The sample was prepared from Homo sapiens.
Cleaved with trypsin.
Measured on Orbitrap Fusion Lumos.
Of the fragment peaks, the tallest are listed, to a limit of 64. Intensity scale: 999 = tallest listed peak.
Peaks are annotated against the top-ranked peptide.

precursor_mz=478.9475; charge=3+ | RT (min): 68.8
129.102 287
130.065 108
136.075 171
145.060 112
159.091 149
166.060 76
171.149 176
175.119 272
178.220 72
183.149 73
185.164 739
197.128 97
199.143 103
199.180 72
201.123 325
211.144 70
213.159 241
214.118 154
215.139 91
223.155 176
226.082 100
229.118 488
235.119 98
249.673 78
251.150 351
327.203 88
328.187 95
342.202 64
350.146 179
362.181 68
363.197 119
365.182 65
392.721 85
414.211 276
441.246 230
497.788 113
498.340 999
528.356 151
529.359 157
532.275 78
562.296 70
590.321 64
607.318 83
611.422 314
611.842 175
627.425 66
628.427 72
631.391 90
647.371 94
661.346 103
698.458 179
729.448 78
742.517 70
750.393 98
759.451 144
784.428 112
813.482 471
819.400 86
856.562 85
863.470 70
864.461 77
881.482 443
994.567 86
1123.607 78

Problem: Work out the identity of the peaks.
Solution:
a2 185.16
b2 213.16
int(VVE) 328.19
int(VEL) 342.20
y7(2+) 392.72
y8(2+) 441.25
y9(2+) 497.79
y11(2+) 611.84
y6 647.37
y7 784.43
y8-H2O 863.47
y8-NH3 864.46
y8 881.48
y9 994.57
y10 1123.61

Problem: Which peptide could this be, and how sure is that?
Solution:
  IVVELPHSVNSKL [almost certain]

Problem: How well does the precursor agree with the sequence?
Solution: theoretical_mz=478.9487; error=-2.5 ppm.

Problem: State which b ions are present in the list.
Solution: b2.

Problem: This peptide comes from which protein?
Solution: Prostaglandin reductase 3 (PTGR3, Q8N4Q0), residues 365 to 377.

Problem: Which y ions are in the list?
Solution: y6, y7, y8, y9, y10 and y11.